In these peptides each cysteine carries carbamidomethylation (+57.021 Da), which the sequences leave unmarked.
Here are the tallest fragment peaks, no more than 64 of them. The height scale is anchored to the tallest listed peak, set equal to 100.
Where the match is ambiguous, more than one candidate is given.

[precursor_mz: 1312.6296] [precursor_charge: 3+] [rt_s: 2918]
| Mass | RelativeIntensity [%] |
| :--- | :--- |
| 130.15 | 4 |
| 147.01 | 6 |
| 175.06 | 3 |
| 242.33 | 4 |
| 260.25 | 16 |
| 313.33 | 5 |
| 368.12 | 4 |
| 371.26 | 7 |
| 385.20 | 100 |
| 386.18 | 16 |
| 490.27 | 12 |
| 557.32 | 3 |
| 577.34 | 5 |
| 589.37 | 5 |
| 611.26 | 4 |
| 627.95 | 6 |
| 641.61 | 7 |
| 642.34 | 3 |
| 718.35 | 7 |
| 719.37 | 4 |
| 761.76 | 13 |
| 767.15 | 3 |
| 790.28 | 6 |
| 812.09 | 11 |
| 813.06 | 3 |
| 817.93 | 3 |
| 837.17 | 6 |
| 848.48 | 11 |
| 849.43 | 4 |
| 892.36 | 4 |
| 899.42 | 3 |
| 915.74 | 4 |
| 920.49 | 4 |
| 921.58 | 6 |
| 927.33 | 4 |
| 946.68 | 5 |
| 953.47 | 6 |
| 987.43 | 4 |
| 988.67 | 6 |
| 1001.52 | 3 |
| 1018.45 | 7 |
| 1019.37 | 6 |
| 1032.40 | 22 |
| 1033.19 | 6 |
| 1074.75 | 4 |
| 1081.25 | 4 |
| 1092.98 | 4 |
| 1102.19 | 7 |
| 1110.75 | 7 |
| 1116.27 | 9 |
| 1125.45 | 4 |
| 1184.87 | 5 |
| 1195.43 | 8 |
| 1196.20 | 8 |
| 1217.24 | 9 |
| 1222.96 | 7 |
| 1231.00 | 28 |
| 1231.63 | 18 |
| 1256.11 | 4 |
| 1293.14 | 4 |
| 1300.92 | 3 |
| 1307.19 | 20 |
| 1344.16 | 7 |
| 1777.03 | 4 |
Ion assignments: 147.01 y1+, 260.25 y2+, 490.27 y4+, 589.37 y5+, 718.35 y6+, 920.49 y8+, 385.20 b3+, 611.26 b5+, 577.34 b10++, 761.76 b14++, 812.09 b15++, 1032.40 b20++, 1116.27 b22++, 1231.00 b25++, 130.15 y1-NH3+, 371.26 y3-H2O+, 1018.45 y9-NH3+, 368.12 b3-NH3+, 987.43 b19-H2O++, 1217.24 y37-H2O+++ or y37-NH3+++, 386.18 b3+ isotope, 719.37 y6+ isotope, 1019.37 y9-NH3+ isotope
Call: RIDPETGEVREPAATPQGSAPASAAPETGGDSDEVTELK
Estimated probability: 99%
Alternative assignments: none in contention
Monoisotopic mass: 3934.8668 Da; Intensity explained: 57%; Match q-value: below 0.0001; Protein match: Protein GrpE (grpE, A0QQC9); Position in protein: 17-55; Organism: Mycolicibacterium smegmatis; Neutral mass: 3934.867 Da; Stretches of unproven order: R1-D3, P4-E5, T6-R10, E11-A14, P16-A20, P21-A22, S23-A25, P26-D31, S32-D33, T36-E37

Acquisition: Sample: Mycolicibacterium smegmatis. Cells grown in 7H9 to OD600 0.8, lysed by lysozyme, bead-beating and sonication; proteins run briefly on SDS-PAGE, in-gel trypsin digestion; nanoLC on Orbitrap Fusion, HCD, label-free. Conditions of this sample: material: whole cells; medium: Middlebrook 7H9; time: mid-exponential phase (OD600 0.8); genotype: nagA deletion mutant. Digest: trypsin. These spectra were measured on Orbitrap Fusion. Fragments were measured at unit resolution, so match them within 0.5 m/z.